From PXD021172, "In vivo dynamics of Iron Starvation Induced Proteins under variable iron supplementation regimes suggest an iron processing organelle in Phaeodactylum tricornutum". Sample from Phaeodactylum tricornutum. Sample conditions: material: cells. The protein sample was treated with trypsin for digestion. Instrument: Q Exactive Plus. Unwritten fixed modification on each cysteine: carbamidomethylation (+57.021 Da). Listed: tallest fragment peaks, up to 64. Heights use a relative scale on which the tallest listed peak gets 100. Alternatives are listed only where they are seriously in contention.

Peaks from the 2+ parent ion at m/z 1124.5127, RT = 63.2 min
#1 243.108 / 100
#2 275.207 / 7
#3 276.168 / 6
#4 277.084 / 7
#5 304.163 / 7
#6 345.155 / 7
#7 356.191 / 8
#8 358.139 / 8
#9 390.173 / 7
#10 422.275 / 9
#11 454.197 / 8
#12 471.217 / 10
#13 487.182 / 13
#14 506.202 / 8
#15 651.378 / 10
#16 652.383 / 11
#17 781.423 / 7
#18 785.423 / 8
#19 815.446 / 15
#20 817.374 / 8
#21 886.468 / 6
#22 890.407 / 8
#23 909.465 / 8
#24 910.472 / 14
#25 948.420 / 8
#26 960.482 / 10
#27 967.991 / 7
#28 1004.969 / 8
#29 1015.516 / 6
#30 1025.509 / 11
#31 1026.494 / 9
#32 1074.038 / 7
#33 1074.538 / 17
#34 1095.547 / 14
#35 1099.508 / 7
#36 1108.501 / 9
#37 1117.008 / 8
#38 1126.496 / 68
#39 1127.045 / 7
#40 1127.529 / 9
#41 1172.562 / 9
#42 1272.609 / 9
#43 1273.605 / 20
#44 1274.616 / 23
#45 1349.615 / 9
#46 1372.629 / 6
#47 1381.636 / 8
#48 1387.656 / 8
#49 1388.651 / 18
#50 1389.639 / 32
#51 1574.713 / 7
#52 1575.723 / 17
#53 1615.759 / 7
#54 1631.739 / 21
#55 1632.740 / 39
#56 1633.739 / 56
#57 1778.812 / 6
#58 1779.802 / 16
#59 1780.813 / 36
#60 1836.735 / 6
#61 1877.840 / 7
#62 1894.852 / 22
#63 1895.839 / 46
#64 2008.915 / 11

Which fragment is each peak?
* 275.21 = y2 +KK
* 422.28 = y3 +F
* 651.38 = y5 +TQ
* 909.47 = y7 +EE
* 1272.61 = y10 +TFD
* 243.11 = b3 +NGA
* 356.19 = b4 +I
* 471.22 = b5 +D
* 454.20 = b5-NH3

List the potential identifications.
NGAIDFGWDTFDEETQFKK
Match confidence: very high, 99%